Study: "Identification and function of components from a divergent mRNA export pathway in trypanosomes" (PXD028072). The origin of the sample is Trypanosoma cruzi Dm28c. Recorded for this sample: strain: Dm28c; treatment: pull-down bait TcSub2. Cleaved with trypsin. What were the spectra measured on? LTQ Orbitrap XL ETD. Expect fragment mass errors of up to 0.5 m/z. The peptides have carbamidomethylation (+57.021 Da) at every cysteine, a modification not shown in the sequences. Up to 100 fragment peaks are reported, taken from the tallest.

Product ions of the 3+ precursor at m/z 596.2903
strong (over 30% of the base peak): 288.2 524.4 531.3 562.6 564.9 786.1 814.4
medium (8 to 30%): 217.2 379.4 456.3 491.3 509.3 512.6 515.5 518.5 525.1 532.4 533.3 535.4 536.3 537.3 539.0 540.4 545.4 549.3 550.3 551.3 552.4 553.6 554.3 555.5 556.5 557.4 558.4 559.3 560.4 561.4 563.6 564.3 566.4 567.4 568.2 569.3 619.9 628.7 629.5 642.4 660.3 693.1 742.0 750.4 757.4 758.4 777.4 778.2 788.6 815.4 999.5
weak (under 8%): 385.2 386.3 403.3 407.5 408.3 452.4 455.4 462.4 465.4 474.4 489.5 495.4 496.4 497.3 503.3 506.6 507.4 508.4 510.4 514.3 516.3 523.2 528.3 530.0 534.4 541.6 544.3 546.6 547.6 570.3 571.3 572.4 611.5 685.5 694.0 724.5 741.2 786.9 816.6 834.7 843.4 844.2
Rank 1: TDGEKEKGQGPENEIR
Confidence: secure, 99%
Modifications: none; Precursor error: -0.1 ppm; Bond coverage: 8 of 15; Stretches of unproven order: G3-E4, K5-K7, G8-Q9, P11-E12, N13-E14, I15-R16
Peak labels:
| m/z | ion |
|---|---|
| 217.2 | b2 |
| 288.2 | y2 |
| 379.4 | y6 2+ |
| 385.2 | b4-H2O |
| 403.3 | b4 |
| 503.3 | a5 |
| 524.4 | y14 3+ |
| 531.3 | y4 |
| 532.4 | y4 isotope |
| 562.6 | y15 3+ |
| 564.3 | b11 2+ or y10 2+ |
| 619.9 | b12-H2O 2+ or y11-H2O 2+ |
| 628.7 | b12 2+ or y11 2+ |
| 642.4 | y5-H2O or b6-H2O |
| 660.3 | y5 or b6 |
| 693.1 | y12 2+ |
| 750.4 | b14 2+ |
| 757.4 | y6 |
| 758.4 | y6 isotope |
| 786.1 | y14 2+ |
| 814.4 | y7 |
| 815.4 | y7 isotope |
| 843.4 | y15 2+ |
| 999.5 | y9 |